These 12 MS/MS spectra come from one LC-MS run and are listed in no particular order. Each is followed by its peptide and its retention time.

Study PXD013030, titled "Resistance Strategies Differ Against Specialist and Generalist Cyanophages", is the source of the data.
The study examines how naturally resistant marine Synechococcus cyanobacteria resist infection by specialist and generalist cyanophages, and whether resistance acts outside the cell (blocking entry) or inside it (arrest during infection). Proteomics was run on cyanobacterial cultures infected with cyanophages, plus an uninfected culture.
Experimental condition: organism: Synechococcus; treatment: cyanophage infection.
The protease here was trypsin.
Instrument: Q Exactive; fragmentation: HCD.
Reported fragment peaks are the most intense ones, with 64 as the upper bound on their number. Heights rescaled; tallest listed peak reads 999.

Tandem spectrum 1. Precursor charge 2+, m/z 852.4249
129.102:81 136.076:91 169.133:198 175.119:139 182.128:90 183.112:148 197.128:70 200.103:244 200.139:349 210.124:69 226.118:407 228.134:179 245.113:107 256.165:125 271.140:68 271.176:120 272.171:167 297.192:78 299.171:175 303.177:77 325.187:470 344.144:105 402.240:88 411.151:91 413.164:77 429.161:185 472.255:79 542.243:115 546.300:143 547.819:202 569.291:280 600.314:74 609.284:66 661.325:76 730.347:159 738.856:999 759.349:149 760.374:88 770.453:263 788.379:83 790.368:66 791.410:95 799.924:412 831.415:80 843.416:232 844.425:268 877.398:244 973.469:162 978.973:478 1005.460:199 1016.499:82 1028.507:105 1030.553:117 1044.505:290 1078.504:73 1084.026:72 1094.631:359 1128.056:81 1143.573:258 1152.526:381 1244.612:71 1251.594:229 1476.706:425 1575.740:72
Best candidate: QVPQVFQSEDSGNIR (high)
Matched peaks: 169.133 internal-VP-28; 175.119 y1; 197.128 internal-VP; 200.139 a2; 210.124 b2-18; 226.118 internal-PQ; 228.134 b2; 271.176 y2-17; 297.192 a3; 325.187 b3; 472.255 internal-PQVF; 546.300 y5; 600.314 internal-PQVFQ; 661.325 y6; 730.347 y13-17^2; 738.856 y13^2; 790.368 y7; 843.416 prec-18^2; 877.398 y8; 1005.460 y9; 1152.526 y10; 1251.594 y11; 1476.706 y13
Elution time: 128.2 minutes

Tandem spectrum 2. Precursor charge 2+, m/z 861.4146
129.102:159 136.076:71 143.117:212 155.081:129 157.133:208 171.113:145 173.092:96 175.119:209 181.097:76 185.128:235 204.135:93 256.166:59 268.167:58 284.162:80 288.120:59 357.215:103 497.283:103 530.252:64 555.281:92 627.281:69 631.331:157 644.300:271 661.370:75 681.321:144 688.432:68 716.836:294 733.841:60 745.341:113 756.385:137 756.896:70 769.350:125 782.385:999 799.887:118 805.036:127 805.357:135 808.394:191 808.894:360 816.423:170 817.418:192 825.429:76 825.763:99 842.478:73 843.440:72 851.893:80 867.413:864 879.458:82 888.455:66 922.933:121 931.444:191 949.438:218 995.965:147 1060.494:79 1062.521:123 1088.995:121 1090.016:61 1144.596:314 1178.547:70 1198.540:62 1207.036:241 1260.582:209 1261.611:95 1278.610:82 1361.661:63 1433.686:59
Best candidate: AIAM(cam)SELGFTPNNDGK (fairly high)
Matched peaks: 129.102 y1-18; 157.133 a2; 185.128 b2; 204.135 y2; 256.166 b3; 627.281 y6-17; 644.300 y6; 733.841 y13^2; 745.341 y7; 769.350 y14^2; 949.438 y9; 1062.521 y10; 1260.582 y12-18; 1278.610 y12
Elution time: 98.4 minutes

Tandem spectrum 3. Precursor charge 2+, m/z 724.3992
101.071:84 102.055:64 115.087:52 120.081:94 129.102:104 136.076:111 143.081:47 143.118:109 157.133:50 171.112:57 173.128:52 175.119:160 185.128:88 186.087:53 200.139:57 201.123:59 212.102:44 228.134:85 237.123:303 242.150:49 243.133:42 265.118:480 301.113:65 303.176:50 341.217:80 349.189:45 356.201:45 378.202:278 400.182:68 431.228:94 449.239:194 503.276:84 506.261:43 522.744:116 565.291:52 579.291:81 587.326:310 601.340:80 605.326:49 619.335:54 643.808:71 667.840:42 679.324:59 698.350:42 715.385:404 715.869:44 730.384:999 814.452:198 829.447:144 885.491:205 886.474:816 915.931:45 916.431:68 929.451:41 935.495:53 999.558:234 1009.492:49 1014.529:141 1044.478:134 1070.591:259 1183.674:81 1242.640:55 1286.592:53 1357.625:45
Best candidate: TYIALGVPTQSAAR (high)
Matched peaks: 101.071 Q immonium; 115.087 internal-AA-28; 136.076 Y immonium; 143.081 internal-AA; 143.118 internal-LG-28; 157.133 internal-IA-28; 171.112 internal-LG; 175.119 y1; 185.128 internal-IA; 237.123 a2; 242.150 internal-ALG; 265.118 b2; 341.217 internal-ALGV; 378.202 b3; 431.228 b4-18; 449.239 b4; 601.340 b6-18; 715.385 prec-18^2; 730.384 y7; 829.447 y8; 886.474 y9; 999.558 y10; 1070.591 y11; 1183.674 y12
Elution time: 137.0 minutes

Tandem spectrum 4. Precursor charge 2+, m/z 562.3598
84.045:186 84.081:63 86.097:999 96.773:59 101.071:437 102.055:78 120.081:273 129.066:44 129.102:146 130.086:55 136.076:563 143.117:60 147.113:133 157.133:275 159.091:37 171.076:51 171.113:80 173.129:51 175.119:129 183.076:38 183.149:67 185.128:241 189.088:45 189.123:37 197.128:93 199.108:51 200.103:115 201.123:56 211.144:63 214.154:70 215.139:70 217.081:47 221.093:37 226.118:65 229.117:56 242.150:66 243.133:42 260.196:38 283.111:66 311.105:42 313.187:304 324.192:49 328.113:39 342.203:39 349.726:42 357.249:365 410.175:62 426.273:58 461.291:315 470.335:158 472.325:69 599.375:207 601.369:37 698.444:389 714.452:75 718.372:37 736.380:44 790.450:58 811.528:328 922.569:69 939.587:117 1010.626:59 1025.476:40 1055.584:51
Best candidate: LAQLVELPLK (high)
Matched peaks: 84.045 E-18 immonium; 84.081 K-17 immonium; 86.097 L/I immonium; 101.071 Q immonium; 102.055 E immonium; 129.102 y1-18; 130.086 y1-17; 147.113 y1; 157.133 a2; 183.149 internal-LP-28; 185.128 b2; 200.103 internal-AQ; 201.123 internal-VE-28; 211.144 internal-LP; 214.154 internal-QL-28; 215.139 internal-EL-28; 229.117 internal-VE; 242.150 internal-QL; 243.133 internal-EL; 260.196 y2; 313.187 b3; 324.192 internal-LVE-18; 342.203 internal-LVE; 349.726 y6^2; 357.249 y3; 426.273 b4; 461.291 y8-18^2; 470.335 y4; 599.375 y5; 698.444 y6; 811.528 y7; 939.587 y8; 1010.626 y9
Elution time: 167.0 minutes

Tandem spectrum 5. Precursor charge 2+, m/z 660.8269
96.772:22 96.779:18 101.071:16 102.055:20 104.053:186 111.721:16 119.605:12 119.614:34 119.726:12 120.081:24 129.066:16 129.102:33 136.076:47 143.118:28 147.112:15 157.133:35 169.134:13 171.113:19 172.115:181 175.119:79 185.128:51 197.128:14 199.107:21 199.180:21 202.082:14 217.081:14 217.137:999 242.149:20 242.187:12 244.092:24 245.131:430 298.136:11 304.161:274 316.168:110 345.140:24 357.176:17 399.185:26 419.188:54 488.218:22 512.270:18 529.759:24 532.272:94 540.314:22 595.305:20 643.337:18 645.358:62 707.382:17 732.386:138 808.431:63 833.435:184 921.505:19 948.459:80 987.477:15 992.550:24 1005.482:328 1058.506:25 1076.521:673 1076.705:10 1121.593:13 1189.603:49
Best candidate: MLAGDTSILDER (high)
Matched peaks: 101.071 internal-AG-28; 102.055 E immonium; 104.053 M immonium; 129.066 internal-AG; 157.133 internal-LA-28; 175.119 y1; 185.128 internal-LA; 217.081 internal-DT; 217.137 a2; 242.149 internal-LAG; 244.092 internal-AGD; 245.131 b2; 304.161 y2; 316.168 b3; 345.140 internal-AGDT; 357.176 internal-LAGD; 419.188 y3; 488.218 b5; 529.759 y10-18^2; 532.272 y4; 595.305 y11^2; 645.358 y5; 732.386 y6; 833.435 y7; 948.459 y8; 987.477 y9-18; 1005.482 y9; 1058.506 y10-18; 1076.521 y10; 1189.603 y11
Elution time: 137.0 minutes

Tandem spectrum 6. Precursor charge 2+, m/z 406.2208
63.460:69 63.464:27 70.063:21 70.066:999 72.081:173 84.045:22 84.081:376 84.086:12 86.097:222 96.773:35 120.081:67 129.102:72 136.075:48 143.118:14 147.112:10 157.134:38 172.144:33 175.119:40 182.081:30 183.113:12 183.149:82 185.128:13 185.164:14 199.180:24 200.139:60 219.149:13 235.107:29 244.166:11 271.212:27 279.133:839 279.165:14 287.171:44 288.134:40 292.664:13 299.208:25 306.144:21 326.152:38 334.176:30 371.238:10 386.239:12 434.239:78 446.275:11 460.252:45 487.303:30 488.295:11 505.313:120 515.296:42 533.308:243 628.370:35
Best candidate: KASFVPY (fairly high)
Matched peaks: 70.066 P immonium; 72.081 V immonium; 84.081 K-17 immonium; 120.081 F immonium; 136.075 Y immonium; 172.144 a2; 182.081 y1; 183.113 b2-17; 200.139 b2; 235.107 internal-SF; 279.133 y2; 287.171 b3; 288.134 internal-ASF-18; 306.144 internal-ASF; 334.176 internal-SFV; 434.239 b4; 505.313 a5; 515.296 b5-18; 533.308 b5
Elution time: 108.5 minutes

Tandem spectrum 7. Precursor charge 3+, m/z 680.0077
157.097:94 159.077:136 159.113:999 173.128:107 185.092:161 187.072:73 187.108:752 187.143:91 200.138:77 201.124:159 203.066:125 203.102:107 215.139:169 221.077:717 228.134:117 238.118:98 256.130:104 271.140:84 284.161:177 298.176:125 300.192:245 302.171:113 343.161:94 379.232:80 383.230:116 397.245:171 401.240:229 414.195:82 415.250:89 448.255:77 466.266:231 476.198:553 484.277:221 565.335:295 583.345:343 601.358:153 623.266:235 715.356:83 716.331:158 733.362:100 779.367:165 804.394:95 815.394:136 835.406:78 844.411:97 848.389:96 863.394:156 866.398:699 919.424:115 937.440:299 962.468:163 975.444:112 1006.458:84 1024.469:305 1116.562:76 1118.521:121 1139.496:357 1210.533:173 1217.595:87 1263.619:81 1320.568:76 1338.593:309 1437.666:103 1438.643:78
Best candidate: SVITTVVGAADSASRFPSASD (high)
Matched peaks: 157.097 internal-VG; 159.077 internal-SA; 159.113 a2; 173.128 internal-TV-28; 185.092 internal-PS; 187.072 internal-AD; 187.108 b2; 187.143 internal-IT-28; 201.124 internal-TV; 203.066 y2-18; 203.102 internal-TT; 215.139 internal-IT; 221.077 y2; 228.134 internal-VGA; 238.118 internal-PSA-18; 256.130 internal-PSA; 284.161 internal-TTV-18; 300.192 b3; 302.171 internal-TTV; 343.161 internal-PSAS; 383.230 b4-18; 401.240 b4; 476.198 y5; 484.277 b5-18; 583.345 b6-18; 601.358 b6; 623.266 y6; 779.367 y7; 848.389 y8-18; 866.398 y8; 919.424 y9-18; 937.440 y9; 1006.458 y10-18; 1024.469 y10; 1139.496 y11; 1210.533 y12; 1338.593 y14; 1437.666 y15
Elution time: 194.6 minutes

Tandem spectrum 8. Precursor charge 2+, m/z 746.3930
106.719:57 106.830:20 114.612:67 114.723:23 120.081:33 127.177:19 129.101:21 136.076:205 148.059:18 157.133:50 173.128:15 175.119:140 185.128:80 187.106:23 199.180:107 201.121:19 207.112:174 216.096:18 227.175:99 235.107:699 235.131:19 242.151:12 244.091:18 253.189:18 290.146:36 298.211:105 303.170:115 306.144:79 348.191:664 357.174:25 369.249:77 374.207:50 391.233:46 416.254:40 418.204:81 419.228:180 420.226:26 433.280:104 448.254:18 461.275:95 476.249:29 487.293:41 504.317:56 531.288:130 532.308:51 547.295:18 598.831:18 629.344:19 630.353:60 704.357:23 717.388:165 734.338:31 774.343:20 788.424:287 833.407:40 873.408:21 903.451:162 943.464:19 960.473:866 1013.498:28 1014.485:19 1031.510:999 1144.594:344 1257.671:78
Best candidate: YALLAGDASVLQDR (high)
Matched peaks: 136.076 Y immonium; 157.133 internal-AL-28; 175.119 y1; 185.128 internal-AL; 187.106 internal-SV; 199.180 internal-LL-28; 207.112 a2; 216.096 internal-QD-28; 227.175 internal-LL; 235.107 b2; 242.151 internal-LQ; 244.091 internal-QD; 290.146 y2; 298.211 internal-ALL; 348.191 b3; 357.174 internal-LQD; 369.249 internal-ALLA; 418.204 y3; 433.280 a4; 461.275 b4; 504.317 a5; 531.288 y4; 532.308 b5; 629.344 y12^2; 630.353 y5; 704.357 b7; 717.388 y6; 788.424 y7; 903.451 y8; 960.473 y9; 1013.498 y10-18; 1014.485 y10-17; 1031.510 y10; 1144.594 y11; 1257.671 y12
Elution time: 160.6 minutes

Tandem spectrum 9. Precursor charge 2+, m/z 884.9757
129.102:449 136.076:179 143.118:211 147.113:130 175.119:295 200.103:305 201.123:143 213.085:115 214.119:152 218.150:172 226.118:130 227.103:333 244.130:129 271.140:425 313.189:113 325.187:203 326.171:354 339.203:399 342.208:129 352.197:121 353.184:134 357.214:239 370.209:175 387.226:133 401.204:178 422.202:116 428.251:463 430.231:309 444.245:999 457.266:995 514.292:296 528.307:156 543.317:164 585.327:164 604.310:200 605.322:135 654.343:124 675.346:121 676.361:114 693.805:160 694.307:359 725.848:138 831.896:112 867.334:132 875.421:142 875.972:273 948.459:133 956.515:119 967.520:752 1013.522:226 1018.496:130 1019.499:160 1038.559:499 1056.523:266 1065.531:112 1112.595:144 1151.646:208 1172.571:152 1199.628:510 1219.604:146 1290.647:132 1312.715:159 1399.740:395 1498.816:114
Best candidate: QAAVSISVNDLQVPEAK (high)
Matched peaks: 129.102 y1-18; 147.113 y1; 200.103 b2; 201.123 y2-17; 218.150 y2; 271.140 b3; 325.187 internal-QVP; 326.171 internal-VPE; 352.197 b4-18; 353.184 b4-17; 370.209 b4; 387.226 internal-VSIS; 444.245 y4; 543.317 y5; 654.343 y6-17; 875.972 prec-18^2; 1013.522 y9; 1112.595 y10; 1199.628 y11; 1312.715 y12; 1399.740 y13; 1498.816 y14
Elution time: 159.2 minutes

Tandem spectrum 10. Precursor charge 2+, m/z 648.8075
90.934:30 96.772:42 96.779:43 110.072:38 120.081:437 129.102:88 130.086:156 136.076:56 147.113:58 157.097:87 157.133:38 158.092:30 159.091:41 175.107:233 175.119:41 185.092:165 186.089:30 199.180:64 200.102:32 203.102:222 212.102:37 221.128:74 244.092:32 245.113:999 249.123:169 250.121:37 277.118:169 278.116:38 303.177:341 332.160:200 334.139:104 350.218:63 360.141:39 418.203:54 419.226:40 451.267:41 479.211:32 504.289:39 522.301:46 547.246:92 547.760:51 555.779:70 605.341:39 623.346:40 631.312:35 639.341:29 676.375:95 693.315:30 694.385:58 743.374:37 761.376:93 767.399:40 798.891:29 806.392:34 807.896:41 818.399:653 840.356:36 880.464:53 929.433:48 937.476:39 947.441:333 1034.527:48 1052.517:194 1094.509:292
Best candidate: VIHTATAWGDPE (fairly high)
Matched peaks: 110.072 H immonium; 159.091 W immonium; 245.113 y2; 303.177 b6-18^2; 350.218 b3; 360.141 y3; 451.267 b4; 504.289 b5-18; 522.301 b5; 605.341 b6-18; 623.346 b6; 676.375 b7-18; 694.385 b7; 880.464 b8; 937.476 b9; 1052.517 b10
Elution time: 111.2 minutes

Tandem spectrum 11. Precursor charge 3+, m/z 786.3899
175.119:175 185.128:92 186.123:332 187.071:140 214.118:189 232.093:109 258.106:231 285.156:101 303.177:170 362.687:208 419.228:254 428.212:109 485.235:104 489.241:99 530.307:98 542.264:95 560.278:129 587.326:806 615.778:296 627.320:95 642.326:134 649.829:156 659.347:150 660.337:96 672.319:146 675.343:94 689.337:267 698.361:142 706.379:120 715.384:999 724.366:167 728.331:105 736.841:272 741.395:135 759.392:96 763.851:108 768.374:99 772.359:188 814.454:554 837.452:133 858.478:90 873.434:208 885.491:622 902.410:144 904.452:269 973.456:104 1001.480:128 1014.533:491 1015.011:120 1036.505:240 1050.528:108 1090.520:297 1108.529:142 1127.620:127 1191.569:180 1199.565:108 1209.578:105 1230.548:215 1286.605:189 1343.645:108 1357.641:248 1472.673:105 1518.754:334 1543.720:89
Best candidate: ADAAGRFPSQNDLEAVQGNIQR (high)
Matched peaks: 175.119 y1; 187.071 b2; 258.106 b3; 285.156 internal-VQG; 303.177 y2; 428.212 b9-18^2; 530.307 y4; 542.264 b6; 587.326 y5; 615.778 b12^2; 672.319 b13^2; 689.337 b7; 698.361 y6-17; 715.384 y6; 724.366 y20^3; 728.331 b14-17^2; 736.841 b14^2; 763.851 b15-17^2; 768.374 b8-18; 772.359 b15^2; 814.454 y7; 885.491 y8; 1001.480 b10; 1014.533 y9; 1015.011 y18^2; 1050.528 y19^2; 1127.620 y10; 1230.548 b12; 1343.645 b13; 1472.673 b14; 1543.720 b15
Elution time: 142.1 minutes

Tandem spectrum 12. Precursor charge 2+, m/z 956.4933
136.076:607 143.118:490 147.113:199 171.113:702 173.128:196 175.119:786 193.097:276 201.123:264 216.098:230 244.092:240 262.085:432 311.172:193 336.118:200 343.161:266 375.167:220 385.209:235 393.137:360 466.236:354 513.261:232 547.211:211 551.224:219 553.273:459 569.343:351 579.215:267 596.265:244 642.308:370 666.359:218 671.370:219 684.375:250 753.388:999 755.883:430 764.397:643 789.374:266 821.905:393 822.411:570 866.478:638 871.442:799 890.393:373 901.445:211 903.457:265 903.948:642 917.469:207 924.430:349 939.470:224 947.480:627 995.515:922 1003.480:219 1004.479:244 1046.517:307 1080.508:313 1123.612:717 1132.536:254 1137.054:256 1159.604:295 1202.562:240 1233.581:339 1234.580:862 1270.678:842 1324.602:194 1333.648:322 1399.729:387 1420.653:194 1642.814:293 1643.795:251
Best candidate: AVVDQEFKEISLSQYR (high)
Matched peaks: 136.076 Y immonium; 143.118 a2; 171.113 b2; 173.128 internal-IS-28; 175.119 y1; 201.123 internal-IS; 216.098 internal-SQ; 244.092 internal-DQ; 343.161 internal-VDQ; 385.209 b4; 466.236 y3; 513.261 b5; 553.273 y4; 642.308 b6; 666.359 y5; 753.388 y6; 755.883 y12-17^2; 764.397 y12^2; 789.374 b7; 821.905 y13^2; 822.411 y13^2 M+1; 866.478 y7; 871.442 y14^2; 917.469 b8; 947.480 prec-18^2; 995.515 y8; 1046.517 b9; 1123.612 y9; 1159.604 b10; 1270.678 y10; 1399.729 y11; 1642.814 y13
Elution time: 158.9 minutes